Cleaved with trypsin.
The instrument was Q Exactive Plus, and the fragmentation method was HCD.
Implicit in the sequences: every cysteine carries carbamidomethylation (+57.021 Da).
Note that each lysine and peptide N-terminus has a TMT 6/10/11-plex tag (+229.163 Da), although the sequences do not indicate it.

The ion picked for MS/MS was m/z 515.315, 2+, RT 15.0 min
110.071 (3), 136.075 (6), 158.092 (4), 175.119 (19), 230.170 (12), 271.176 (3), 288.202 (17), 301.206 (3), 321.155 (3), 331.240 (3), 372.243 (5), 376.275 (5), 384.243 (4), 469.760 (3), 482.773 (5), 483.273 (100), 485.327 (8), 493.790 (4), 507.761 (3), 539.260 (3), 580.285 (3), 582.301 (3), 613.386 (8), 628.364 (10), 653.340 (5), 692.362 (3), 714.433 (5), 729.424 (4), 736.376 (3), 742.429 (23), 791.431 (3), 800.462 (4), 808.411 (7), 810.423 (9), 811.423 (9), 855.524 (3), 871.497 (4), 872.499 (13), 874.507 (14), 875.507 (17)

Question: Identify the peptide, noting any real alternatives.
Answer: AAIQELR
P(correct): 0.99

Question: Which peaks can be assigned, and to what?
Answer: 742.429: b5; 175.119: y1; 288.202: y2; 230.170: intact tag; 613.386: b4; 485.327: b3; 372.243: b2; 714.433: a5; 729.424: y6; 158.092: y1-NH3; 301.206: b1; 271.176: y2-NH3

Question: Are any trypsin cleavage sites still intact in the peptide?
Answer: None present.

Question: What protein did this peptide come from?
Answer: AP complex subunit beta (CTHT_0019150, G0S302, Chaetomium thermophilum), residues 597 to 603.

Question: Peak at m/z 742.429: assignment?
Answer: Ion: b5. m/z: 742.429. Corresponds to the first 5 residues (AAIQE), charge 1+.

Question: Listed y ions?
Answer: y1, y2 and y6.